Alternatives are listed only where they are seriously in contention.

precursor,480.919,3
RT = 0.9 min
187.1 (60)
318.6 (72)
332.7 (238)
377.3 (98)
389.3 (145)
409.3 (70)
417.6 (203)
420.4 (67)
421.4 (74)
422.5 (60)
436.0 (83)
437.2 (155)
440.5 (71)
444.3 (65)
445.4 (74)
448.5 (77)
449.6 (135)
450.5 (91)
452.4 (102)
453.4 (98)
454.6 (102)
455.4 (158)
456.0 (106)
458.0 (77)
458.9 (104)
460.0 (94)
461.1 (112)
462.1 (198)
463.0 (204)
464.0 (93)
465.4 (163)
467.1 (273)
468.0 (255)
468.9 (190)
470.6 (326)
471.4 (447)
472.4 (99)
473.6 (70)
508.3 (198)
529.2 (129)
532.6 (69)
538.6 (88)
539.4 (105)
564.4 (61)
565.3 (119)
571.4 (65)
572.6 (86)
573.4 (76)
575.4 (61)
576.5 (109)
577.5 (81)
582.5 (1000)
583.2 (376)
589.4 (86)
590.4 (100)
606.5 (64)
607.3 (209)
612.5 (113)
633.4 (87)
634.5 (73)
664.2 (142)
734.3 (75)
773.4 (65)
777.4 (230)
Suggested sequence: GHEQLVGLVMTEK
Estimated confidence: very high, 99%
Modifications: none
Elemental formula: C62H105N17O20S
Intensity explained: 20%
Bonds covered: 6 of 12
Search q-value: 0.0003
Observed mass: 1439.735 Da
Matched peaks: b6++ (332.7), y3 (377.3), y7++ (389.3), b8++ (417.6), y4 (508.3), b5 (565.3), b11++ (583.2), y5 (607.3), y7 (777.4)

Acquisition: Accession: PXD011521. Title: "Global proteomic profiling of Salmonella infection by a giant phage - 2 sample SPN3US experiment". Cleaved with trypsin. Instrument: LTQ Orbitrap Velos. Expect fragment mass errors of up to 0.5 m/z.